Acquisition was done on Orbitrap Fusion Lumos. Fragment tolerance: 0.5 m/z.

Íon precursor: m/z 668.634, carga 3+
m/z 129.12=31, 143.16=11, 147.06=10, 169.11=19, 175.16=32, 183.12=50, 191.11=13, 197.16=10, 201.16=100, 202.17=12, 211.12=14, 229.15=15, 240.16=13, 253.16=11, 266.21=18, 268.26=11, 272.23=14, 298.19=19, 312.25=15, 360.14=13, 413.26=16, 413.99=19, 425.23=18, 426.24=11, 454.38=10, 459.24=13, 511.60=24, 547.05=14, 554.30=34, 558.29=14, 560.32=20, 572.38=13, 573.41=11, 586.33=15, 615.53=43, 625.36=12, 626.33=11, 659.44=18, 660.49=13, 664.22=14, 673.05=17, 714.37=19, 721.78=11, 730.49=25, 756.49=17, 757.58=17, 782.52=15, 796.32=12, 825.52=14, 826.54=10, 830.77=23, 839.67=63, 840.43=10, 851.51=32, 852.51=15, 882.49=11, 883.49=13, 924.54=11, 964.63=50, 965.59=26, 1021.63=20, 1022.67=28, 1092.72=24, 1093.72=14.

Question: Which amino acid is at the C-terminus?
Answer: Arginine, R.

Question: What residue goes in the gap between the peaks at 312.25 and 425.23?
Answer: Measured gap 112.98 versus residue mass 113.08: a match to leucine or isoleucine (L/I).

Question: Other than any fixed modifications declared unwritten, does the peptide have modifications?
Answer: Yes. To report: phosphorylation on S10.

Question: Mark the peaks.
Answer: 175.16 y1+, 312.25 y2+, 425.23 y3+, 554.30 y4+, 782.52 y6+, 664.22 y10++, 721.78 y11++, 229.15 b2+, 851.51 y7-H3PO4+, 547.05 y9-H3PO4++, 615.53 y10-H3PO4++, 673.05 y11-H3PO4++, 730.49 y12-H3PO4++, 839.67 y14-H3PO4++, 211.12 b2-H2O+, 298.19 b3-H2O+, 201.16 a2+, 852.51 y7-H3PO4+ isotope

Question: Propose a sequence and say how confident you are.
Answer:
* EVSMDDHKLS[+79.9663]LDELHR, secure, 99%

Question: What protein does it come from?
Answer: Sodium/potassium-transporting ATPase subunit alpha-1 (Atp1a1, Q8VDN2), residues 38 to 53.

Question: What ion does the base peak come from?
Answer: m/z: 201.16 | Ion: a2+ | Description: the first 2 residues (EV), charge 1+, minus CO

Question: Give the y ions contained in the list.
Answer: y1, y2, y3, y4, y6, y10 and y11.

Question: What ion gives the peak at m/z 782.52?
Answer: m/z 782.52 = y6+; the last 6 residues (LDELHR), charge 1+.